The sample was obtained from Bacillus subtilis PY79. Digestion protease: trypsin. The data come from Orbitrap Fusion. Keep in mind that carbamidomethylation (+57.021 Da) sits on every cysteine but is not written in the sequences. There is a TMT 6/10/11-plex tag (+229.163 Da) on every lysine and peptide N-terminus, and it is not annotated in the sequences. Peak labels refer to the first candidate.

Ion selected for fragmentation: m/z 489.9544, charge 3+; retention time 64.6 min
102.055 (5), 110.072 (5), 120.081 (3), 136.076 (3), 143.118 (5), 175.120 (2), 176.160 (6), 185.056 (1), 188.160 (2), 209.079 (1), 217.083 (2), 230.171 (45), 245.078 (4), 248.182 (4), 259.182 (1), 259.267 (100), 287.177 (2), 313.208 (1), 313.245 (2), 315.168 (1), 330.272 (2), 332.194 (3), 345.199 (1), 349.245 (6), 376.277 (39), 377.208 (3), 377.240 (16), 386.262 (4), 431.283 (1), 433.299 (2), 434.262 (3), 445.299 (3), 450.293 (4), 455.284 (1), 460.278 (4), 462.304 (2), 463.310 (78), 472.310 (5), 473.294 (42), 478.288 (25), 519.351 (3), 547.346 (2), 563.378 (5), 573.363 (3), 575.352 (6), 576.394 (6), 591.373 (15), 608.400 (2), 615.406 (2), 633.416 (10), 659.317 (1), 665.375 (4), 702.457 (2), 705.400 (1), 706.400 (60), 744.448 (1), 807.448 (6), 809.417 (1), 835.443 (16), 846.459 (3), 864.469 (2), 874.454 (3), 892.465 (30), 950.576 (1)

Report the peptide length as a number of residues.
9 residues long.

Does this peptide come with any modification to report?
The answer is no.

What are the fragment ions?
102.055 [Imm-E], 120.081 [Imm-F], 217.083 [DE-CO internal], 230.171 [tag ion], 245.078 [DE internal], 349.245 [a1], 376.277 [y1], 377.240 [b1], 445.299 [y2-H2O], 450.293 [a2], 460.278 [b2-H2O], 463.310 [y2], 478.288 [b2], 563.378 [a3], 573.363 [b3-H2O], 576.394 [y3], 591.373 [b3], 615.406 [y4-H2O], 633.416 [y4], 706.400 [b4], 744.448 [y5-H2O], 807.448 [a5], 835.443 [b5], 864.469 [a6], 874.454 [b6-H2O], 892.465 [b6]

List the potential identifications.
{"FTLDEGLSK": 0.99}

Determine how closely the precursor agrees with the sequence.
m/z (calc) = 489.9535; error = +1.9 ppm.